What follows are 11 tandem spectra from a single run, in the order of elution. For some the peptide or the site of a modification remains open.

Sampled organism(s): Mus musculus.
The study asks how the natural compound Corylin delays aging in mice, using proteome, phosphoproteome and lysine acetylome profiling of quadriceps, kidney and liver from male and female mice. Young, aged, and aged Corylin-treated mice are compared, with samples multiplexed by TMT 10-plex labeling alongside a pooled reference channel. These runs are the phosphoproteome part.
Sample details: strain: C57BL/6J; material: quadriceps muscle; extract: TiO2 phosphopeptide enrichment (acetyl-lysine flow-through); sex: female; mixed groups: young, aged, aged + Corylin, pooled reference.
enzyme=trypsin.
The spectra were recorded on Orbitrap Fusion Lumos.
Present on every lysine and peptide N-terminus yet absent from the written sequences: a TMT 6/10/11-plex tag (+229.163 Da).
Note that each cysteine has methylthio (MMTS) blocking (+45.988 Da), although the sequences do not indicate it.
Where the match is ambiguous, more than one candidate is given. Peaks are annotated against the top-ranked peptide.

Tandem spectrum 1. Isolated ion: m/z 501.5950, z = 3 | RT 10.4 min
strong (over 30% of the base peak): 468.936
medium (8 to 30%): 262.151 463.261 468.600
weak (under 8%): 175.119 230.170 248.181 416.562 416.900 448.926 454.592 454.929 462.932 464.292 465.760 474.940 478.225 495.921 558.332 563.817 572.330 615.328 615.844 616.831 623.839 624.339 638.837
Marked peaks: 175.119 y1 +R, 262.151 y2 +S, 478.225 y4 +SE, 464.292 b4-H3PO4++, 572.330 b6-H3PO4++, 615.844 b7-H3PO4++, 468.936 prec-H3PO4+++, 495.921 prec-NH3+++, 230.170 intact tag
Candidate sequences:
1. KS[Phospho]RDSESR - very likely, 90%
Precursor error: -1.6 ppm; Backbone bonds with an ion: 3 of 7; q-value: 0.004; Protein match: Scaffold attachment factor B1 (Safb, D3YXK2); Residues the ladder does not order: K1-D4, S5-E6

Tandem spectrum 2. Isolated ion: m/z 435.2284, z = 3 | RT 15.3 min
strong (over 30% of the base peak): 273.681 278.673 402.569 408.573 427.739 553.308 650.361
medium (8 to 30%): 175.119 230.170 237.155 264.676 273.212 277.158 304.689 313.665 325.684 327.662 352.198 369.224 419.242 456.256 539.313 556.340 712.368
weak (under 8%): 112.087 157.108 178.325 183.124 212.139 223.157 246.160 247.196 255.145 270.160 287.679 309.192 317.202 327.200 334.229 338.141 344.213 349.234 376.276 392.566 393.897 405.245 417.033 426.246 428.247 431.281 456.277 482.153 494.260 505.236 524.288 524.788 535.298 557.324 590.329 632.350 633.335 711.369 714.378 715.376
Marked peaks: 175.119 y1 +R, 369.224 y3 +PP, 456.256 y4 +S, 553.308 y5 +P, 277.158 y5++, 650.361 y6 +P, 325.684 y6++, 317.202 b1 +S, 237.155 b2++ +R, 327.662 b3++ +T[Phospho], 157.108 y1-H2O, 255.145 y2-NH3, 352.198 y3-NH3, 535.298 y5-H2O, 632.350 y6-H2O, 633.335 y6-NH3, 456.277 b2-NH3, 556.340 b3-H3PO4, 278.673 b3-H3PO4++, 327.200 b4-H3PO4++, 419.242 b6-H3PO4++, 402.569 prec-H3PO4+++, 112.087 Imm-R-NH3, 230.170 intact tag
Candidate sequences:
1. SRT[Phospho]PPSPPR - near certain, 99%
Precursor error: -1.1 ppm; Backbone bonds with an ion: 7 of 8; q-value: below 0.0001; Protein match: Xin actin-binding repeat-containing protein 2 (Xirp2, Q4U4S6); Residues the ladder does not order: none

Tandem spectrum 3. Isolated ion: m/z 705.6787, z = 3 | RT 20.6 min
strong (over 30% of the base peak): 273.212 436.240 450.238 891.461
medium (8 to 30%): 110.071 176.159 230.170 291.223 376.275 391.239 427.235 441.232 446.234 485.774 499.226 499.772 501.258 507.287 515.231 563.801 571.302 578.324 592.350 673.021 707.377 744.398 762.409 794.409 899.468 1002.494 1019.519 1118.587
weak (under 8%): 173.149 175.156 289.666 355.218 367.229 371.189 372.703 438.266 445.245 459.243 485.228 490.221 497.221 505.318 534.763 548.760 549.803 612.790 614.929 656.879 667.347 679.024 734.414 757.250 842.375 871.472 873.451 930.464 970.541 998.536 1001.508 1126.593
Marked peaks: 376.275 y1 +K, 505.318 y2 +E, 592.350 y3 +S, 707.377 y4 +D, 794.409 y5 +S, 891.461 y6 +P, 446.234 y6++, 1019.519 y7 +Q, 1118.587 y8 +V, 367.229 b1 +H, 438.266 b2 +A, 499.226 b7++, 548.760 b8++ +V, 612.790 b9++ +Q, 873.451 y6-H2O, 1001.508 y7-H2O, 1002.494 y7-NH3, 501.258 y7-H2O++, 507.287 b3-H3PO4, 578.324 b4-H3PO4, 289.666 b4-H3PO4++, 762.409 b6-H3PO4, 842.375 b6-H2O, 899.468 b7-H3PO4, 450.238 b7-H3PO4++, 490.221 b7-H2O++, 998.536 b8-H3PO4, 499.772 b8-H3PO4++, 1126.593 b9-H3PO4, 563.801 b9-H3PO4++, 673.021 prec-H3PO4+++, 110.071 Imm-H, 230.170 intact tag
Candidate sequences:
1. HAS[Phospho]APSHVQPSDSEK - very likely, 95%
Precursor error: -2.7 ppm; Backbone bonds with an ion: 10 of 14; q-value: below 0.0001; Protein match: TBC1 domain family member 4 (Tbc1d4, Q8BYJ6); Residues the ladder does not order: S3-H7

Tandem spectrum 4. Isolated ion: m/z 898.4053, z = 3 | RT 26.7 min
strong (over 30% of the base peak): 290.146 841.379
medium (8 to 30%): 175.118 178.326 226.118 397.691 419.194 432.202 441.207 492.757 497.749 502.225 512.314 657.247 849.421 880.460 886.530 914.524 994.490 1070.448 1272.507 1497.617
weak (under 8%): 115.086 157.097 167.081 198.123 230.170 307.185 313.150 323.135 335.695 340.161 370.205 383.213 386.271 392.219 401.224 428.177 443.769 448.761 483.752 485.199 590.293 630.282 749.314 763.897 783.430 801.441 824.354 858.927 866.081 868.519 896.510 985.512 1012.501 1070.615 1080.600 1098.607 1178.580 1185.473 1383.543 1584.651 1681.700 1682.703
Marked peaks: 175.118 y1 +R, 290.146 y2 +D, 502.225 y4 +PD, 630.282 y5 +Q, 841.379 y7 +PN, 1070.448 y10 +GGD, 1185.473 y11 +D, 1272.507 y12 +S, 1497.617 y14 +PQ, 749.314 y14++, 1584.651 y15 +S, 1681.700 y16 +P, 386.271 b1 +R, 1012.501 b7, 485.199 y4-NH3, 824.354 y7-NH3, 1383.543 y13-NH3, 512.314 b3-H3PO4, 307.185 b4-H3PO4++, 397.691 b5-H2O++, 801.441 b6-H3PO4, 401.224 b6-H3PO4++, 441.207 b6-H2O++, 914.524 b7-H3PO4, 994.490 b7-H2O, 497.749 b7-H2O++, 1098.607 b9-H3PO4, 1178.580 b9-H2O, 198.123 internal PQ-CO, 226.118 internal PQ, 313.150 internal SPQ, 340.161 internal PNQ, 428.177 internal PQSD, 230.170 intact tag, 1682.703 y16 iso1
Candidate sequences:
1. RGS[Phospho]TTSIPSPQSDGGDPNQPDDR - likely, 70%
2. RGST[Phospho]TSIPSPQSDGGDPNQPDDR - long shot, 20%
3. RGSTT[Phospho]SIPSPQSDGGDPNQPDDR - long shot, 5%
Positional isomers that this scan does not fully resolve.
Protein match: Nucleotidyltransferase MB21D2 (Mb21d2, Q8C525)

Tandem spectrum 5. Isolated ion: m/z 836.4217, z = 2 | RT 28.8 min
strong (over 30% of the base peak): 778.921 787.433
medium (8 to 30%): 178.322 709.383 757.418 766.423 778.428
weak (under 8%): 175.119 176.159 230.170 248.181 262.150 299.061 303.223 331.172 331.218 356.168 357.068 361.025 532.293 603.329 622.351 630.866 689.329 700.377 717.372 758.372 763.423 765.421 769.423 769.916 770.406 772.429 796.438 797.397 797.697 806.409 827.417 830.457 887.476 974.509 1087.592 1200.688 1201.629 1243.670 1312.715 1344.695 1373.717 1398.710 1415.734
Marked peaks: 175.119 y1 +R, 262.150 y2 +S, 331.218 b1 +T, 532.293 b4 +SGG, 603.329 b5 +A, 717.372 b7 +GG, 830.457 b8 +L, 887.476 b9 +G, 974.509 b10 +S, 1087.592 b11 +L, 622.351 b12++ +R, 331.172 y3-H3PO4, 1312.715 b13-H3PO4, 700.377 b14-H3PO4++, 303.223 a1, 787.433 prec-H3PO4++, 827.417 prec-H2O++, 230.170 intact tag
Candidate sequences:
1. TSGGAGGLGSLRS[Phospho]SR - very likely, 95%
Precursor error: -0.9 ppm; Backbone bonds with an ion: 11 of 14; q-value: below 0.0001; Protein match: Desmin (Des, P31001); Residues the ladder does not order: S2-G4

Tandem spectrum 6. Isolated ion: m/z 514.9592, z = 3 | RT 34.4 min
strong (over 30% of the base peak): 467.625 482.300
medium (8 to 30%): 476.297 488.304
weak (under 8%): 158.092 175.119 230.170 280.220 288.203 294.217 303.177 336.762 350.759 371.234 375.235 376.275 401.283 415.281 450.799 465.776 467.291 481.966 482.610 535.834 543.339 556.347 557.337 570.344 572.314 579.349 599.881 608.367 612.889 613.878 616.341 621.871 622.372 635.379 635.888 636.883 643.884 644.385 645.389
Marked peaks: 175.119 y1 +R, 288.203 y2 +L, 375.235 y3 +S, 294.217 b1++ +K, 350.759 b2++ +I, 415.281 b3++ +E, 450.799 b4++ +A, 158.092 y1-NH3, 616.341 y6-H3PO4, 535.834 b6-H3PO4++, 579.349 b7-H3PO4++, 635.888 b8-H3PO4++, 482.300 prec-H3PO4+++, 230.170 intact tag
Candidate sequences:
1. KIEATS[Phospho]SLR - likely, 70%
2. KIEAT[Phospho]SSLR - long shot, 25%
Positional isomers that this scan does not fully resolve.
Protein match: Titin (Ttn, A2ASS6)

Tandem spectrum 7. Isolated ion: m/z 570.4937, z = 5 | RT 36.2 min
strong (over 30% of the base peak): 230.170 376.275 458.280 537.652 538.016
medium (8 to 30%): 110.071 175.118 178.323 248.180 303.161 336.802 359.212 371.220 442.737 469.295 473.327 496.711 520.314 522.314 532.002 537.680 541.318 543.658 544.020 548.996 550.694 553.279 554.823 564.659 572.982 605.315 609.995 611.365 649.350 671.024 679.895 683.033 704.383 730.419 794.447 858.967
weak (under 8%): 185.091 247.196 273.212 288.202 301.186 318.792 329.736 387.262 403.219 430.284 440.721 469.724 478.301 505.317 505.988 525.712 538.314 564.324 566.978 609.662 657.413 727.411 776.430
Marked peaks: 376.275 y1 +K, 387.262 y4++ +QIR, 520.314 y6++ +HE, 359.212 b1 +E, 458.280 b2 +V, 605.315 b3 +M[Oxidation], 704.383 b4 +V, 554.823 y7-H3PO4++, 611.365 y8-H3PO4++, 679.895 y9-H3PO4++, 730.419 y10-H3PO4++, 794.447 y11-H3PO4++, 858.967 y12-H3PO4++, 541.318 b3-CH4SO, 430.284 a2, 110.071 Imm-H, 230.170 intact tag
Candidate sequences:
1. EVM[Oxidation]VTTQEQTHIS[Phospho]HEQIRK - near certain, 99%
Precursor error: -1.2 ppm; Backbone bonds with an ion: 7 of 18; Protein match: Titin (Ttn, A2ASS6); Residues the ladder does not order: T5-S13, H14-E15, Q16-R18

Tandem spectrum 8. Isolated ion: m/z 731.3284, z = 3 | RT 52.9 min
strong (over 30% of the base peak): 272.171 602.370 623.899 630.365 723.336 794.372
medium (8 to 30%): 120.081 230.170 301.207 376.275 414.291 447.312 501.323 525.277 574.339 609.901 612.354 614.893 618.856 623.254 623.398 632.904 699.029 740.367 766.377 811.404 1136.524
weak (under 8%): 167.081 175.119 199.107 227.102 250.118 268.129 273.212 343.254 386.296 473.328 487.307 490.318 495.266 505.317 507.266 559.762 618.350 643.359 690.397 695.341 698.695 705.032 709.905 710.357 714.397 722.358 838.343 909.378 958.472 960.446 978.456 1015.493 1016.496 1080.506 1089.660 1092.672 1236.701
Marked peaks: 175.119 y1 +R, 272.171 y2 +P, 623.254 y5 +PSS[Phospho], 838.343 y7 +SQ, 909.378 y8 +A, 343.254 b1 +L, 487.307 b3 +SG, 574.339 b4 +S, 723.336 b5 +C, 794.372 b6 +A, 978.456 b8 +PS, 1136.524 b10 +TG, 525.277 y5-H3PO4, 740.367 y7-H3PO4, 811.404 y8-H3PO4, 958.472 y9-H3PO4, 1015.493 y10-H3PO4, 960.446 b8-H2O, 695.341 a5, 766.377 a6, 120.081 Imm-F, 230.170 intact tag, 1016.496 y10-H3PO4 iso1
Candidate sequences:
1. LSGSCAPSTGFASQPSS[Phospho]PR - very likely, 95%
2. LSGSCAPSTGFASQPS[Phospho]SPR - long shot, 5%
Positional isomers that this scan does not fully resolve.
Precursor error: -0.4 ppm; Backbone bonds with an ion: 12 of 18; Protein match: DNA helicase B (Helb, Q6NVF4); Residues the ladder does not order: S2-G3, P7-S8, T9-G10, S13-Q14, P15-S17

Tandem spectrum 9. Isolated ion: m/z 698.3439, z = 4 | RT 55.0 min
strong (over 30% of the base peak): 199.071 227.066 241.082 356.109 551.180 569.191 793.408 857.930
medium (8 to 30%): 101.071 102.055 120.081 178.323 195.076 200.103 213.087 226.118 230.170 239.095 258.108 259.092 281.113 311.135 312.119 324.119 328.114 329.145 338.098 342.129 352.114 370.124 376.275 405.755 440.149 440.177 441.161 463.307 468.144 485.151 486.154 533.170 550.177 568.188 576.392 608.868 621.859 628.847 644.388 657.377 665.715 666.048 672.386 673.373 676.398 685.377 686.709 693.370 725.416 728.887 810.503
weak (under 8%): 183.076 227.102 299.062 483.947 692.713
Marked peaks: 376.275 y1 +K, 463.307 y2 +S, 576.392 y3 +I, 810.503 y5 +PH, 405.755 y5++, 725.416 y11++, 483.947 y11+++, 672.386 b4, 644.388 a4, 101.071 Imm-Q, 102.055 Imm-E, 230.170 intact tag
Candidate sequences:
1. LNSQES[Phospho]DEEPQISDVPHISK - likely, 75%
2. LNS[Phospho]QESDEEPQISDVPHISK - long shot, 10%
Positional isomers that this scan does not fully resolve.
Protein match: Microtubule-actin cross-linking factor 1, isoforms 1/2/3/4 (Macf1, Q9QXZ0)

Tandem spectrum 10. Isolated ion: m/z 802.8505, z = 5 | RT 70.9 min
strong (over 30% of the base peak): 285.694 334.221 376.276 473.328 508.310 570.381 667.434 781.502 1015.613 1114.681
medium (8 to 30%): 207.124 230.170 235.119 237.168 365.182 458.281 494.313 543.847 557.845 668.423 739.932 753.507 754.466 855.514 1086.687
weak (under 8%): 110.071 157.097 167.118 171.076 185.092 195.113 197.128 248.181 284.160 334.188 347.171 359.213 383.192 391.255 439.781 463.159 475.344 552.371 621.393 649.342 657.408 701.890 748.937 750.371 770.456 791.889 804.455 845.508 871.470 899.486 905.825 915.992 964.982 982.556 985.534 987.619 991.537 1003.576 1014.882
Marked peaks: 376.276 y1 +K, 473.328 y2 +P, 237.168 y2++, 570.381 y3 +P, 285.694 y3++, 667.434 y4 +P, 334.221 y4++, 754.466 y5 +S, 855.514 y6 +T, 359.213 b1 +E, 458.281 b2 +V, 668.423 b4 +PL, 781.502 b5 +L, 1015.613 b7 +PH, 508.310 b7++, 1114.681 b8 +V, 557.845 b8++, 804.455 b18+++, 1014.882 b25+++, 552.371 y3-H2O, 739.932 b12-H3PO4++, 753.507 a5, 987.619 a7, 1086.687 a8, 157.097 internal SP-CO, 167.118 internal PP-CO, 185.092 internal SP, 195.113 internal PP, 197.128 internal VP, 207.124 internal PH-CO, 235.119 internal PH, 284.160 internal SPV, 334.188 internal PHV, 383.192 internal TSPP, 463.159 internal PPTS[Phospho], 657.408 internal PLLPHV, 110.071 Imm-H, 230.170 intact tag
Candidate sequences:
1. EVPLLPHVPPTS[Phospho]PPKSPVSDTLSGALTSPPPK - toss-up, 50%
2. EVPLLPHVPPTSPPKS[Phospho]PVSDTLSGALTSPPPK - long shot, 20%
3. EVPLLPHVPPTSPPKSPVSDTLS[Phospho]GALTSPPPK - long shot, 10%
4. EVPLLPHVPPT[Phospho]SPPKSPVSDTLSGALTSPPPK - long shot, 5%
Positional isomers that this scan does not fully resolve.

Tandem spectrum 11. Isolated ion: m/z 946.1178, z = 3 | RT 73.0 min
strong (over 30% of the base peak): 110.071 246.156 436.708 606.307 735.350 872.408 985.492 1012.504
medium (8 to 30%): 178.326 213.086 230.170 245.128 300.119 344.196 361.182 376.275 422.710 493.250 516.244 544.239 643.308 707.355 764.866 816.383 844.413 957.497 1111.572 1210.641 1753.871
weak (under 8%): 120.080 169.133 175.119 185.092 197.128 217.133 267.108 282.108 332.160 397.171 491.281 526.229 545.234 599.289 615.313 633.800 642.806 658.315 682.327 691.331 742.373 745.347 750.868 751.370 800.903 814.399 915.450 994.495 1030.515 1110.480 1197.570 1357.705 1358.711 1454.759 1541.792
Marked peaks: 175.119 y1 +R, 246.156 y2 +A, 361.182 y3 +D, 1110.480 y10, 491.281 b2 +FN, 606.307 b3 +D, 735.350 b4 +E, 872.408 b5 +H, 436.708 b5++, 985.492 b6 +I, 493.250 b6++, 1197.570 b8 +PD, 599.289 b8++, 642.806 b9++ +S, 691.331 b10++ +P, 764.866 b11++ +F, 814.399 b12++ +V, 545.234 y5-H3PO4, 658.315 y6-H3PO4, 745.347 y7-H3PO4, 816.383 y8-H3PO4, 915.450 y9-H3PO4, 1012.504 y10-H3PO4, 1111.572 y11-H3PO4, 1210.641 y12-H3PO4, 1357.705 y13-H3PO4, 1454.759 y14-H3PO4, 1541.792 y15-H3PO4, 1753.871 y17-H3PO4, 633.800 b9-H2O++, 682.327 b10-H2O++, 707.355 a4, 844.413 a5, 957.497 a6, 169.133 internal VP-CO, 185.092 internal SP, 197.128 internal VP, 213.086 internal PD, 217.133 internal PF-CO, 245.128 internal PF, 267.108 internal EH, 282.108 internal PDS-H2O, 300.119 internal PDS, 332.160 internal SPF, 344.196 internal PFV, 397.171 internal PDSP, 544.239 internal PDSPF, 643.308 internal PDSPFV, 110.071 Imm-H, 120.080 Imm-F, 230.170 intact tag, 1358.711 y13-H3PO4 iso1
Candidate sequences:
1. FNDEHIPDSPFVVPVASLS[Phospho]DDAR - very likely, 85%
2. FNDEHIPDSPFVVPVAS[Phospho]LSDDAR - long shot, 10%
Positional isomers that this scan does not fully resolve.
Precursor error: -0.1 ppm; Backbone bonds with an ion: 14 of 22; Protein match: Filamin-C (Flnc, Q8VHX6); Residues the ladder does not order: F1-N2, P7-D8, P14-D20